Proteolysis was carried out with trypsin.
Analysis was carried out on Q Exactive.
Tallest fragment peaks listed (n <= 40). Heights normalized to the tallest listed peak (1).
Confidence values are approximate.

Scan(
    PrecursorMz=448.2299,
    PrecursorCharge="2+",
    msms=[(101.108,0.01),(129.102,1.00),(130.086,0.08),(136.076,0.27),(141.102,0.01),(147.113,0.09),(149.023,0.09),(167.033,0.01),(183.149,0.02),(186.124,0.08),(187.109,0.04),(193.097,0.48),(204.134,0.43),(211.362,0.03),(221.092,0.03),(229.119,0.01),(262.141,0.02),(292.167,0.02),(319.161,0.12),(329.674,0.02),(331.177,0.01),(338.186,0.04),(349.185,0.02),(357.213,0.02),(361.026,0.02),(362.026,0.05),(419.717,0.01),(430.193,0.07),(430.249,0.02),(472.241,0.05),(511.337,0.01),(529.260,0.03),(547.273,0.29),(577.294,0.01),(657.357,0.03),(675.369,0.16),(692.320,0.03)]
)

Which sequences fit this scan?
GYKVEDGK
Posterior probability: 99%

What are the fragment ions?
101.108,immonium K
129.102,y1-H2O
130.086,y1-NH3
136.076,immonium Y
147.113,y1
186.124,y2-H2O
187.109,y2-NH3
193.097,a2
204.134,y2
221.092,b2
229.119,VE internal
292.167,YK internal
319.161,y3
329.674,y6-NH3^2+
331.177,b3-H2O
338.186,y6^2+
349.185,b3
357.213,KVE internal
419.717,y7^2+
430.193,y4-H2O
430.249,b4-H2O
472.241,KVED internal
529.260,y5-H2O
547.273,y5
577.294,b5
657.357,y6-H2O
675.369,y6
692.320,b6

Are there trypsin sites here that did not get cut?
1, located after K3.

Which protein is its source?
Large ribosomal subunit protein uL24 (rplX, P0CI78), residues 82 to 89.

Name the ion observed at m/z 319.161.
The ion y3 accounts for m/z 319.161: the last 3 residues (DGK), charge 1+.

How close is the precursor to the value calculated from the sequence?
Theory gives m/z 448.2296; the error is then +0.6 ppm.